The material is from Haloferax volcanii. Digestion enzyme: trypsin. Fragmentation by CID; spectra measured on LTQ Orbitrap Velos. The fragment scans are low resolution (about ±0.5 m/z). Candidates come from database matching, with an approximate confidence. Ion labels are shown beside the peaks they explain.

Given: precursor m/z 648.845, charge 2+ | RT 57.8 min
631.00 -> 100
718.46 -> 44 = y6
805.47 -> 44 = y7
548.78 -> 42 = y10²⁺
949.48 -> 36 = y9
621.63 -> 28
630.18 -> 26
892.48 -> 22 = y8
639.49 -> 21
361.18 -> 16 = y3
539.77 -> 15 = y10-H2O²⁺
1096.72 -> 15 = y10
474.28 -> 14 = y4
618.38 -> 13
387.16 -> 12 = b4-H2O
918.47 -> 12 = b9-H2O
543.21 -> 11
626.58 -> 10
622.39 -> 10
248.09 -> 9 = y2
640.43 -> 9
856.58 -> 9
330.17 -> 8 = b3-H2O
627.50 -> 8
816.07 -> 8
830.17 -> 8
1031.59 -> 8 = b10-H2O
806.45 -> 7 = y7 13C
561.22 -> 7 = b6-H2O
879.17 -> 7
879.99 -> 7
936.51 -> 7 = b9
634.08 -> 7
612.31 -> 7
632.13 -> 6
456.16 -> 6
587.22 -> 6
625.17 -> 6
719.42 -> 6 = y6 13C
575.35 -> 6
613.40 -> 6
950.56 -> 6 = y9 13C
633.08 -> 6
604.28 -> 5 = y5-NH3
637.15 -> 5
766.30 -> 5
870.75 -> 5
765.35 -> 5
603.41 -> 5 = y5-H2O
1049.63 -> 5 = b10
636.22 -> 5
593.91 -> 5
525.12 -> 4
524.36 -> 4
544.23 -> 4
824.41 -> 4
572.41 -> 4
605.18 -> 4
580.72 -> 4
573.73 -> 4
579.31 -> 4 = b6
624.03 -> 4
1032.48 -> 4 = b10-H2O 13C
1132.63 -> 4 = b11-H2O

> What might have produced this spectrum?
EAFGSSPFILTK 0.99

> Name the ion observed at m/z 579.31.
At m/z 579.31: b6, corresponding to the first 6 residues (EAFGSS), charge 1+.

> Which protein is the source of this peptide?
NADH-quinone oxidoreductase subunit B (FQA18_00800, A0A558GFK9), residues 37 to 48.